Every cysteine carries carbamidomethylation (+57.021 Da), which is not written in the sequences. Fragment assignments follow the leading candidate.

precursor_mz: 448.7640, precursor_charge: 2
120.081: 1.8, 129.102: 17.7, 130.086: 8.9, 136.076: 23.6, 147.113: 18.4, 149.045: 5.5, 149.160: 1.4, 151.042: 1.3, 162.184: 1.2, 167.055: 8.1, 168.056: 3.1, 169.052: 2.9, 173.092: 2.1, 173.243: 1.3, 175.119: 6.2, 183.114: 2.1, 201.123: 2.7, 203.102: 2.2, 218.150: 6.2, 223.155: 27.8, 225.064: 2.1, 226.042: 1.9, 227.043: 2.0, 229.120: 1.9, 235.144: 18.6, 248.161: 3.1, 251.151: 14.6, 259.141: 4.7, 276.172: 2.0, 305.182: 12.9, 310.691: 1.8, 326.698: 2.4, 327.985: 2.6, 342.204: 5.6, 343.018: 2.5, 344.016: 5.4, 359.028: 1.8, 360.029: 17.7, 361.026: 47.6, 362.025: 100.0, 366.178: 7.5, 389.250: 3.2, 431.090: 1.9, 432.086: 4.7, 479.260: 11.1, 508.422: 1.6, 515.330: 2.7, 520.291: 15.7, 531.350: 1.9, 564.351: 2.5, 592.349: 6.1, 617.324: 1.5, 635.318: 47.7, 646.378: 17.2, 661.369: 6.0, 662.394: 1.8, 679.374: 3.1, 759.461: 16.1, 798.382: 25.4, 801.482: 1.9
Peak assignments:
147.113	y1 +K
218.150	y2 +A
305.182	y3 +S
531.350	y5 +LL
646.378	y6 +D
759.461	y7 +I
251.151	b2 +HI
366.178	b3 +D
479.260	b4 +L
592.349	b5 +L
679.374	b6 +S
129.102	y1-H2O
130.086	y1-NH3
201.123	y2-NH3
661.369	b6-H2O
223.155	a2
564.351	a5
342.204	int. IDL
Assignment: HIDLLSAK (high)
Molecular formula: C40H69N11O12
Monoisotopic mass: 895.5127 Da
Intensity explained: 32%
Cleavages seen: 7 of 7
Species: Trichoplusia ni

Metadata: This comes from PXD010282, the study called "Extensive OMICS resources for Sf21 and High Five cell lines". Organisms in this study: Spodoptera frugiperda and Trichoplusia ni. Recorded for this sample: strain: High Five; material: cells; extract: tryptic peptides, high pH reversed-phase prefractionated; method: MaxQuant Andromeda peak list, HCD FTMS. Protein cleavage by trypsin. Charge deconvolution was applied to those fragments whose charge was readable.